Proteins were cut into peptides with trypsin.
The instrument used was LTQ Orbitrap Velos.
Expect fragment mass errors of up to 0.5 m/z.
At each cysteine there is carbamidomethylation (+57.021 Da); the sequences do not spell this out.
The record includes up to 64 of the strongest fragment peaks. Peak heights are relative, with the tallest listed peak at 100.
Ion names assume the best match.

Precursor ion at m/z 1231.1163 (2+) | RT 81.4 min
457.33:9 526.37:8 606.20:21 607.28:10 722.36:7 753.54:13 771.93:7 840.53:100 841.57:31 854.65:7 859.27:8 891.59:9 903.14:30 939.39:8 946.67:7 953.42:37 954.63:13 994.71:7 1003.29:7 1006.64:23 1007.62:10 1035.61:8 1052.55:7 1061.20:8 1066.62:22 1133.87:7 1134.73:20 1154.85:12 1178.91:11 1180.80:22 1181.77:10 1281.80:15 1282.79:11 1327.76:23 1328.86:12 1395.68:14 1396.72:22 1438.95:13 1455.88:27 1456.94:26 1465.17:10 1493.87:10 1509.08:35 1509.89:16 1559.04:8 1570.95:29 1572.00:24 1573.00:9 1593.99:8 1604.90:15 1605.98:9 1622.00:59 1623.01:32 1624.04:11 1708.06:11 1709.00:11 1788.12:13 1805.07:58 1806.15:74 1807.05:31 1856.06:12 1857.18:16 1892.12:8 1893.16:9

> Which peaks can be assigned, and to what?
y7 (753.54), y8 +S (840.53), y10 +LI (1066.62), y11 +N (1180.80), y12 +F (1327.76), y13 +Q (1455.88), y14 +D (1570.95), y15 +H (1708.06), y15 2+ (854.65), y16 +P (1805.07), y16 2+ (903.14), y17 +S (1892.12), y17 2+ (946.67), y18 2+ +L (1003.29), b4 (457.33), b8 (891.59), b9 +D (1006.64), b10 +Q (1134.73), b11 +F (1281.80), b12 +N (1395.68), b13 +L (1509.08), b14 +I (1622.00), b16 +SF (1856.06), y13-NH3 (1438.95), b14-NH3 (1604.90), a14 (1593.99), y8 M+1 (841.57), b9 M+1 (1007.62), y11 M+1 (1181.77), b11 M+1 (1282.79), y12 M+1 (1328.86), y13 M+1 (1456.94), b13 M+1 (1509.89), y14 M+1 (1572.00), b14-NH3 M+1 (1605.98), b14 M+1 (1623.01), y16 M+1 (1806.15), b16 M+1 (1857.18), y17 M+1 (1893.16)

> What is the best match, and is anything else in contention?
1) ILDDLSPHDQFNLISFSAEATK (99%)

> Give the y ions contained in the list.
y7, y8, y10, y11, y12, y13, y14, y15, y16, y17 and y18.